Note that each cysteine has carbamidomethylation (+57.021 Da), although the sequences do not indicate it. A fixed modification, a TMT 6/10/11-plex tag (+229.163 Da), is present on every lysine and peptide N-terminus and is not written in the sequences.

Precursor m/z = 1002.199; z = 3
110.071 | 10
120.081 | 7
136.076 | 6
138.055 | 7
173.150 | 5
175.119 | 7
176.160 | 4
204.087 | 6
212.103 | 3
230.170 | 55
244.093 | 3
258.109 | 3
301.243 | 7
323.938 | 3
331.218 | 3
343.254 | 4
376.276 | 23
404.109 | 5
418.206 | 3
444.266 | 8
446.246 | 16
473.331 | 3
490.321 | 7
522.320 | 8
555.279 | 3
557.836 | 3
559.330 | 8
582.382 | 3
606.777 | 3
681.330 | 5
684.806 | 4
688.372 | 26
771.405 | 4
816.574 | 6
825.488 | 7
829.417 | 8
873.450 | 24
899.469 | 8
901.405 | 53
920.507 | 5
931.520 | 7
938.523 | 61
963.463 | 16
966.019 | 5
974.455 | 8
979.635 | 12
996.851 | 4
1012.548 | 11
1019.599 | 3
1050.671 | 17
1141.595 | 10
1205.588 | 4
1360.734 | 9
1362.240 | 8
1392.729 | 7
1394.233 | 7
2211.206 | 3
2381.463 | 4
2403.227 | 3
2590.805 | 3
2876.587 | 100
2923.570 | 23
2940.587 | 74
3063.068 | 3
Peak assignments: 136.076 = Y immonium, 230.170 = whole tag, 331.218 = b1, 376.276 = y1, 446.246 = b2, 490.321 = y4-CH4SO(2+), 522.320 = y4(2+), 557.836 = y5(2+), 559.330 = b3, 688.372 = b4, 771.405 = b5-CH4SO, 816.574 = y3-CH4SO, 899.469 = b6-CH4SO, 963.463 = b6, 979.635 = y4-CH4SO, 1012.548 = b7-CH4SO, 1050.671 = y5-CH4SO, 1141.595 = b8-CH4SO, 1205.588 = b8
First choice: TDLEM(ox)QIESLNEELAYM(ox)KK
Estimated probability: 99%
Chemical formula: C122[13C]12H221N26[15N]3O43S2
Intensity explained: 31%
Bonds covered: 9 of 18
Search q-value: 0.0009
Stretches of unproven order: M5-Q6, I7-E8, S9-L14, Y16-K18

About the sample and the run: Taxon: Homo sapiens. Sample details: material: esophageal biopsy; multiplexed: Barrett's esophagus, paired adjacent normal and non-Barrett's control biopsies. The proteins underwent trypsin digestion. Instrument: Q Exactive HF-X. Peaks come from MaxQuant's processed lists, in which most multiply charged fragments are given as 1+.